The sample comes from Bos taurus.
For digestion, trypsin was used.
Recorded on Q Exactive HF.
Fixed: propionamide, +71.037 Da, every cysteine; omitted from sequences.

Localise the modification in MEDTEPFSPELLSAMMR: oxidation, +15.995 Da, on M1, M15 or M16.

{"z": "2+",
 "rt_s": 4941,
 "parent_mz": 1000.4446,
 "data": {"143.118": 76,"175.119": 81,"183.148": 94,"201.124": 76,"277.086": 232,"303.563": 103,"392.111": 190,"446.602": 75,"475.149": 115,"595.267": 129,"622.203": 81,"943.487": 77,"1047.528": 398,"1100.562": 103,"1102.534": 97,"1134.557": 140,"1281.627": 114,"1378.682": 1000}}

The modified residue is M1: M[Oxidation]EDTEPFSPELLSAMMR. M1, not M15, is consistent with b_2 at 277.086, y_9 at 1047.528 and y_12 at 1378.682. M1, not M16, is consistent with b_2 at 277.086, y_9 at 1047.528 and y_12 at 1378.682.

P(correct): 99%
Ion assignments: 175.12 y_1; 201.12 int. LS; 277.09 b_2; 392.11 b_3; 475.15 b_4-H2O; 595.27 y_5; 622.20 b_5; 1047.53 y_9; 1134.56 y_10; 1281.63 y_11; 1378.68 y_12